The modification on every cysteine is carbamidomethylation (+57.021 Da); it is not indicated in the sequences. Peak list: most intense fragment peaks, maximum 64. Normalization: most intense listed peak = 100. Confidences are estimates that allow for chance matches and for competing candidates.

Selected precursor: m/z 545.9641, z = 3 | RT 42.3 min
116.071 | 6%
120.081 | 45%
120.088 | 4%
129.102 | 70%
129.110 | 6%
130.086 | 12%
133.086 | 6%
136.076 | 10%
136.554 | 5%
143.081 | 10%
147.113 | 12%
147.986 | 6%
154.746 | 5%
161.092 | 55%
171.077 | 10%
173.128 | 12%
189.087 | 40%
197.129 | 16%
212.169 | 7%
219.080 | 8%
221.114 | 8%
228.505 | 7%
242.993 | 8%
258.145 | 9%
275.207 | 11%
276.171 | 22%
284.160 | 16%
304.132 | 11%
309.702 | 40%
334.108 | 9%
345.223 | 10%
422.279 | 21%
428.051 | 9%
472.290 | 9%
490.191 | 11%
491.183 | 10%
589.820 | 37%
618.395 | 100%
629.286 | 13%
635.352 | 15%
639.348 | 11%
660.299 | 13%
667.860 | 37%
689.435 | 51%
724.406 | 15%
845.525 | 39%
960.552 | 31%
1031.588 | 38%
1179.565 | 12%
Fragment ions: 147.113 -> y1+ +K, 275.207 -> y2+ +K, 422.279 -> y3+ +F, 618.395 -> y5+ +PV, 309.702 -> y5++, 689.435 -> y6+ +A, 345.223 -> y6++, 845.525 -> y8+ +GV, 960.552 -> y9+ +D, 1031.588 -> y10+ +A, 589.820 -> y11++ +M(+15.99), 639.348 -> y12++ +V, 667.860 -> y13++ +G, 724.406 -> y14++ +L, 189.087 -> b2+ +TS, 129.102 -> y1-H2O+, 130.086 -> y1-NH3+, 171.077 -> b2-H2O+, 284.160 -> b3-H2O+, 161.092 -> a2+, 197.129 -> internal PV, 219.080 -> internal M(+15.99)A, 258.145 -> internal SLG, 276.171 -> internal FK, 304.132 -> internal GVM(+15.99), 334.108 -> internal M(+15.99)AD, 472.290 -> internal PVFK, 120.081 -> Imm-F
Match: TSLGVM(+15.99)ADGVAPVFKK
Confidence: very strong
Modified residues: oxidation on M6
Chemical formula: C73H122N18O22S
Monoisotopic mass: 1634.8702 Da
Error: +0.2 ppm
Matched intensity: 81%
Bond coverage: 12 of 15
Protein match: WW domain-binding protein 4 (WBP4, O75554)
Measured neutral mass: 1634.870 Da
Residues the ladder does not order: T1-S2, G9-V10, P12-V13

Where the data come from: The origin of the sample is Homo sapiens. Fragmented by HCD.